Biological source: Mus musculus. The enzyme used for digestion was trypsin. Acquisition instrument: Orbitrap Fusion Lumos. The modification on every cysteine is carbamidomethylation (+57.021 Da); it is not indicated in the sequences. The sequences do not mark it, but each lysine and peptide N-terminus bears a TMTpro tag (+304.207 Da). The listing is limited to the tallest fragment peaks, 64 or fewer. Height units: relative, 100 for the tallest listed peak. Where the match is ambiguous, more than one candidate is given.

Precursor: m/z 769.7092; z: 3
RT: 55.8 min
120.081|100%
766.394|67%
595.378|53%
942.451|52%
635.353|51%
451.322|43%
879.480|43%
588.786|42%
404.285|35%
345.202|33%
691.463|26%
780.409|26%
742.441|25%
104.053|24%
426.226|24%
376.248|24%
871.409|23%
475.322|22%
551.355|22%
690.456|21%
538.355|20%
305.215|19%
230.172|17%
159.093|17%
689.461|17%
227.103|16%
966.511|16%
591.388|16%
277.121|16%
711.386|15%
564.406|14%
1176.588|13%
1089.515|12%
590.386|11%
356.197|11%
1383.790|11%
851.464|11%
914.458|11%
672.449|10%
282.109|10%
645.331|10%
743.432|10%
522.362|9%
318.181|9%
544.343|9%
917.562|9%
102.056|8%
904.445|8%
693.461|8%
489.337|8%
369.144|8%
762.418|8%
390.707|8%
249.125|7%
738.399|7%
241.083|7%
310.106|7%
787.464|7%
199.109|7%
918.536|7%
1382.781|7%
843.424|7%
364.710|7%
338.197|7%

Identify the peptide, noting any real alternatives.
{"VFCCAFEESMFGSK": "firm, 99%"}

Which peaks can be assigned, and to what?
imm(F) at 120.081 | y3 at 595.378 | b5 at 942.451 | y1 at 451.322 | b1 at 404.285 | y4 at 742.441 | imm(M) at 104.053 | b4 at 871.409 | b2 at 551.355 | y2 at 538.355 | tag ion at 305.215 | b3 at 711.386 | b6 at 1089.515 | a5 at 914.458 | imm(E) at 102.056 | a4 at 843.424

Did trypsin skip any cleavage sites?
No, none.

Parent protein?
Gamma-aminobutyric acid type B receptor subunit 2 (Gabbr2, Q80T41), residues 262 to 275.

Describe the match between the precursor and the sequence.
Taking 769.7083 as the calculated m/z, the error equals +1.2 ppm.